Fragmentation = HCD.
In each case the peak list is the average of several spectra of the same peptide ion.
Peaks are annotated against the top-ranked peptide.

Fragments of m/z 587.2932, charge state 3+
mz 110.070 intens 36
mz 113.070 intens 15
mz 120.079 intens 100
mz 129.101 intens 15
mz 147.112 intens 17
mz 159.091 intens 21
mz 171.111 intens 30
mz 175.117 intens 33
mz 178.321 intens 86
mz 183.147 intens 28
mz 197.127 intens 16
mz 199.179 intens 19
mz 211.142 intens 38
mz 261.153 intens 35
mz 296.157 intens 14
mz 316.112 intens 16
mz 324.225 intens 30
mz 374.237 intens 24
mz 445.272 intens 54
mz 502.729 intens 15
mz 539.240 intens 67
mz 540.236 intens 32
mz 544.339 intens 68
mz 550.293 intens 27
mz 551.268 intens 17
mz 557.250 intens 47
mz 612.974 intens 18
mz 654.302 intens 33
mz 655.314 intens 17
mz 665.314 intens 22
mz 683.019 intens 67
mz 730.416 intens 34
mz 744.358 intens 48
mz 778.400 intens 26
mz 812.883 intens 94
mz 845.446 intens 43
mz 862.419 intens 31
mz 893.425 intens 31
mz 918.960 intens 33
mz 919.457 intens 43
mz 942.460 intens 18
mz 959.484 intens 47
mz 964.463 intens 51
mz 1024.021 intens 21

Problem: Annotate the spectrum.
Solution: y1+ +K at 147.112, y2+ +N at 261.153, y3+ +L at 374.237, y4+ +A at 445.272, y5+ +V at 544.339, y6+ +W at 730.416, y7+ +N[Deamidated] at 845.446, y8+ +N at 959.484, b5+ at 557.250, b6+ +P at 654.302, y1-H2O+ at 129.101, y8-NH3+ at 942.460, b3-NH3+ at 296.157, b5-H2O+ at 539.240, int(VA) at 171.111, int(AED) at 316.112, imm F at 120.079, imm W at 159.091, b5-H2O+ isotope at 540.236, b6+ isotope at 655.314

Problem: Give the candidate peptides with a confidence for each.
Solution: QLAEDPFNN[Deamidated]WVALNK
Probability correct: 95%
Also possible: QLAEDPFN[Deamidated]NWVALNK (5%)
Localization is not certain.